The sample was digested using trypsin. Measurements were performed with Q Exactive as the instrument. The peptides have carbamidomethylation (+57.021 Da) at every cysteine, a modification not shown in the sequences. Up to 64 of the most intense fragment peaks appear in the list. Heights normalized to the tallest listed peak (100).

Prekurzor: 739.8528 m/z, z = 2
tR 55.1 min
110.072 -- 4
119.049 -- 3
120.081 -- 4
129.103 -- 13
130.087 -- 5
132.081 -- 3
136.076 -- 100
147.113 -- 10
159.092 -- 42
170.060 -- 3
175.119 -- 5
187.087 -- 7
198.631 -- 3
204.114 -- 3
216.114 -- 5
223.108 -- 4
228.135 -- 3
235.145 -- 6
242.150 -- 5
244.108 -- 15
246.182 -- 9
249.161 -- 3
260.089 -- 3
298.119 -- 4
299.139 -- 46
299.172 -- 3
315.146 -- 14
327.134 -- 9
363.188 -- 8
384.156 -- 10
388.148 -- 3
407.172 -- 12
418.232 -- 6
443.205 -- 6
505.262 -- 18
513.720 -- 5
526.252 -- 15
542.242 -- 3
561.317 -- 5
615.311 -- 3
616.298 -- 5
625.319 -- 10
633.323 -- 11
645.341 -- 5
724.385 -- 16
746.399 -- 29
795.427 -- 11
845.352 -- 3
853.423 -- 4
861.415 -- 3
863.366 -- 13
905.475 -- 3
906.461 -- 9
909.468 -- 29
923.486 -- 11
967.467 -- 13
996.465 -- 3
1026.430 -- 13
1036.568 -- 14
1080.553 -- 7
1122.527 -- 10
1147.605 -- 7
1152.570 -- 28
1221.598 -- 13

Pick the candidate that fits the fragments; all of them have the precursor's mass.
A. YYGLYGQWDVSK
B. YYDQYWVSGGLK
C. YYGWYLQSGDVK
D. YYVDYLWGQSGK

Answer: C (YYGWYLQSGDVK). How many b and y ions does each candidate match? 4 for A, 4 for B, 10 for C and 3 for D.

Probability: 99%
Ions assigned:
y1-H2O 129.10
y1-NH3 130.09
Y immonium 136.08
y1 147.11
W immonium 159.09
internal GW-CO 216.11
internal LQ 242.15
internal GW 244.11
y2 246.18
internal SGD 260.09
a2 299.14
b2 327.13
b3 384.16
internal QSGD 388.15
internal YGW 407.17
y4 418.23
y5 505.26
y6-H2O 615.31
y6-NH3 616.30
y6 633.32
y7 746.40
y8 909.47
y10 1152.57
Further peaks fit a co-eluting peptide: AGWQIQAVVYSEK/2 at m/z 739.89, with b3 315.15, y3 363.19, b4 443.21, y4 526.25, y5 625.32, y6 724.39, y7 795.43, y8 923.49, y9 1036.57